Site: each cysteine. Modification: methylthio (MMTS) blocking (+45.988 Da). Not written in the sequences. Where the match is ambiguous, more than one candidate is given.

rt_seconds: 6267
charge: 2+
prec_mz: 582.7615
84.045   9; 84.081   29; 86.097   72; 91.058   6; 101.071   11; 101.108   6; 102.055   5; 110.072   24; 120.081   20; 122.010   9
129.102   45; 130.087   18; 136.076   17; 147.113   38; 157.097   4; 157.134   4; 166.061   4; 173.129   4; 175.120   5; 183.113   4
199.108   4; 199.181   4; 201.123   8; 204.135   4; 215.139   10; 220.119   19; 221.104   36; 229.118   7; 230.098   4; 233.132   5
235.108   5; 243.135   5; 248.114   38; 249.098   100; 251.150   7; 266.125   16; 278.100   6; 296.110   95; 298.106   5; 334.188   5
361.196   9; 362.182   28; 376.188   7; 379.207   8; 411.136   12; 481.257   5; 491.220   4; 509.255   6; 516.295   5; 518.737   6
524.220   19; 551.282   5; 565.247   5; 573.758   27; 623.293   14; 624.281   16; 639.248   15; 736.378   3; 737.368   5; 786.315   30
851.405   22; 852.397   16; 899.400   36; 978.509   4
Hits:
  QHLFDLN[Deamidated]CK (very high)
Modified residues: deamidation on N7 | Formula: C50H77N13O15S2 | Calculated mass: 1163.5104 Da | Matched intensity: 81% | Bonds covered: 8 of 8 | Source protein: PHD finger protein 3 (PHF3, Q92576) | Organism: Homo sapiens | Measured neutral mass: 1163.508 Da | Residues the ladder does not order: none
Ion assignments: 249.098 = b2-NH3 | 296.110 = y2 | 86.097 = Imm-L/I | 129.102 = y1-H2O | 248.114 = b2-H2O | 147.113 = y1 | 899.400 = y7 | 786.315 = y6 | 84.081 = Imm-K-NH3 | 362.182 = b3-NH3 | 573.758 = parent-H2O++ | 110.072 = Imm-H | 851.405 = b7-H2O | 120.081 = Imm-F | 524.220 = y4 | 130.087 = y1-NH3 | 852.397 = b7-NH3 | 624.281 = b5-NH3 | 266.125 = b2 | 639.248 = y5 | 623.293 = b5-H2O | 411.136 = y3 | 101.071 = a1 | 361.196 = b3-H2O | 84.045 = Imm-Q-NH3 | 201.123 = int. DL-CO | 379.207 = b3 | 251.150 = int. HL | 229.118 = int. DL | 376.188 = int. LFD | 509.255 = b4-NH3 | 278.100 = y2-H2O | 518.737 = y8++ | 101.108 = Imm-K | 737.368 = b6-NH3 | 736.378 = b6-H2O

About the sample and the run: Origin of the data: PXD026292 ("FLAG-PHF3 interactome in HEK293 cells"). Derived from Homo sapiens. Recorded for this sample: strain: HEK293T; material: cells (anti-FLAG immunoprecipitate); time: 48 h after transfection. Digestion: trypsin. Which instrument and fragmentation? Q Exactive and HCD.